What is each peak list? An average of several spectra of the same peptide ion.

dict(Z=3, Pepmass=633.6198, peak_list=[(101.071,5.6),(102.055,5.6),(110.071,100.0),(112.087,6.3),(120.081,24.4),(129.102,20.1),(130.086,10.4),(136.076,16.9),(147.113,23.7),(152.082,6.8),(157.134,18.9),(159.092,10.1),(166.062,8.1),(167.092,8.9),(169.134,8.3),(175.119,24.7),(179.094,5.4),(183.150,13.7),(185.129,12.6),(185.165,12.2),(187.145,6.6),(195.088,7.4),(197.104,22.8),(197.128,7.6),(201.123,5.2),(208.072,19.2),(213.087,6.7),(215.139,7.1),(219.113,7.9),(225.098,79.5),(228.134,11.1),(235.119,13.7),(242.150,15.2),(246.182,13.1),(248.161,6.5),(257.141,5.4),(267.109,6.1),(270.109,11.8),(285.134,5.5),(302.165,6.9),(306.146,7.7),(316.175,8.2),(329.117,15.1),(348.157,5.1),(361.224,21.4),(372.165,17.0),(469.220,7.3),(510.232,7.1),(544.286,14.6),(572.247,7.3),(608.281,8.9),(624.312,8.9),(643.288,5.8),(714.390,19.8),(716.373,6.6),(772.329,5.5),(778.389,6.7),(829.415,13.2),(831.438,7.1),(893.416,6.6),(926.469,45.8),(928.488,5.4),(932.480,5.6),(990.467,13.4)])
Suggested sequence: SHFAEAEHPDGISGAM[Oxidation]AR 0.99
Molecular formula: C79H119N25O28S | Calculated mass: 1897.8377 Da | Explained intensity: 48% | Protein match: Alanine racemase, catabolic (dadX, P29012) | Position in protein: 158-175
Ion assignments: 175.12 [y1], 608.28 [y6], 778.39 [y8], 893.42 [y9], 990.47 [y10], 225.10 [b2], 372.17 [b3], 572.25 [b5], 643.29 [b6], 772.33 [b7], 544.29 [y6-CH4SO], 714.39 [y8-CH4SO], 829.42 [y9-CH4SO], 926.47 [y10-CH4SO], 270.11 [internal PDG], 348.16 [internal FAE], 102.06 [Imm-E], 110.07 [Imm-H], 112.09 [Imm-R-NH3], 120.08 [Imm-F]

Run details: The sample was prepared from Escherichia coli. For these spectra the fragmentation method was HCD.